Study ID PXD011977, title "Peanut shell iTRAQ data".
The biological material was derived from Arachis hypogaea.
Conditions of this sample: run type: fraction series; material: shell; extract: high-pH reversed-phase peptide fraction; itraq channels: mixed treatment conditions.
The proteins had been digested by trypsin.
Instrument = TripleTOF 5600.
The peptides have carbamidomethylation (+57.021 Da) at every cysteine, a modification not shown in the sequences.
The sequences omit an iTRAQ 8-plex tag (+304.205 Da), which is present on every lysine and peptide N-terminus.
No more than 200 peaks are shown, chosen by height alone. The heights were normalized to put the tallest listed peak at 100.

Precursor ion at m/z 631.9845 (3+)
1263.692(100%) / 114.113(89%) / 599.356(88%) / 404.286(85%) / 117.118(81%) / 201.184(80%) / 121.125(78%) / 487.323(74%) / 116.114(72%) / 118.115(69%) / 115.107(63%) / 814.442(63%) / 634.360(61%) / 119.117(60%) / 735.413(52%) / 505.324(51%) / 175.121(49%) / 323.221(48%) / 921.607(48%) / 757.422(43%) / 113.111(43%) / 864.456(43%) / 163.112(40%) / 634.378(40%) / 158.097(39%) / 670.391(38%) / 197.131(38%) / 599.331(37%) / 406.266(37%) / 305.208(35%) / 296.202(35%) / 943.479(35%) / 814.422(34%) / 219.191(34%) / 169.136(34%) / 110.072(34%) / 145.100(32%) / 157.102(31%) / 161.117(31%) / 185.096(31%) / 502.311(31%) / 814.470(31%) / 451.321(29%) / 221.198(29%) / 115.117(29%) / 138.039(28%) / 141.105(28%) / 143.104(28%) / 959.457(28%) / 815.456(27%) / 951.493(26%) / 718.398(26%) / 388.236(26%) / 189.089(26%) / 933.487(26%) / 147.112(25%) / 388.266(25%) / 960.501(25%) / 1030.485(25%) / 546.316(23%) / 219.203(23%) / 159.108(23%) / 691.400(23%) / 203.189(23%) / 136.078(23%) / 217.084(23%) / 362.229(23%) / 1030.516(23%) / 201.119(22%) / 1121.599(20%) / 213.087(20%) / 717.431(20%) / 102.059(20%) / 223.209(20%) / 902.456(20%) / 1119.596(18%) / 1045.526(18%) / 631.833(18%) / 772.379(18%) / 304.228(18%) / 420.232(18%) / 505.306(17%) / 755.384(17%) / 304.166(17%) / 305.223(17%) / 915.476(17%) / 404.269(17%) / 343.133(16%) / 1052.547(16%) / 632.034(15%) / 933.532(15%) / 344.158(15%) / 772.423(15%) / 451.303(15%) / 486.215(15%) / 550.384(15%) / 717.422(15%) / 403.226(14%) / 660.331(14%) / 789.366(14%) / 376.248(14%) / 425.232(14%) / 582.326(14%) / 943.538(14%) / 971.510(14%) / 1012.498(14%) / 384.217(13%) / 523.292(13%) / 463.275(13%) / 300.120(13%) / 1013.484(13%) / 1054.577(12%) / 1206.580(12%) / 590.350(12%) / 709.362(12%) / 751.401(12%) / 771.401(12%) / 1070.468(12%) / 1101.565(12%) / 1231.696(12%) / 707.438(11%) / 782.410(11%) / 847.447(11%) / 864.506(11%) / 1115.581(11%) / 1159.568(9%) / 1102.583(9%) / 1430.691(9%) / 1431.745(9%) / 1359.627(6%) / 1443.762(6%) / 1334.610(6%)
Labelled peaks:
113.111 reporter ion
114.113 reporter ion
115.107 reporter ion
115.117 reporter ion
116.114 reporter ion
117.118 reporter ion
118.115 reporter ion
119.117 reporter ion
175.121 y1
304.166 y2
403.226 y3
404.286 b1
487.323 b2-H2O
505.324 b2
582.326 y5-NH3
599.356 y5
634.378 b3
670.391 y6
717.422 b4-H2O
735.413 b4
757.422 y7
814.442 y8
864.456 b5
933.487 b6-H2O
943.479 y9
951.493 b6
1012.498 y10-H2O
1013.484 y10-NH3
1030.516 y10
1159.568 y11
1206.580 b9-H2O
Call: VTETESEGSAPVVER (99%)
PTMs: only the fixed ones | Chemical formula: C72[13C]7H132N21[15N]O31 | Theoretical neutral mass: 1892.9634 Da | Mass error: -16.7 ppm | Matched intensity: 36% | Bonds covered: 13 of 14 | Observed mass: 1892.932 Da